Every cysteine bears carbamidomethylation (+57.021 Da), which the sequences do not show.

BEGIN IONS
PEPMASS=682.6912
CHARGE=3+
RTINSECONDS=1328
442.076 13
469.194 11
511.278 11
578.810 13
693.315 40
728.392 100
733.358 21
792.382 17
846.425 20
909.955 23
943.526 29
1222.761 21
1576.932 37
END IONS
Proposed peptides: {"KVENFDLEQSKPQDQLK": "high"}
Mods: none
Chemical formula: C89H144N24O31
Monoisotopic mass: 2045.0429 Da
Precursor error: +4.3 ppm
Bonds covered: 5 of 16
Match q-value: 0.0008
Neutral mass: 2045.052 Da
Annotation: {"y6": 728.392, "y8": 943.526, "y15^2": 909.955, "b6": 733.358, "b7": 846.425}

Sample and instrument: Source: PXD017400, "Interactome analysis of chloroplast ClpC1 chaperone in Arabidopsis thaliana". In terms of species, the sample is from Arabidopsis thaliana. Sample conditions: material: rosette leaf, StrepTactin affinity eluate. Enzyme used for proteolysis: trypsin. MS used: Q Exactive.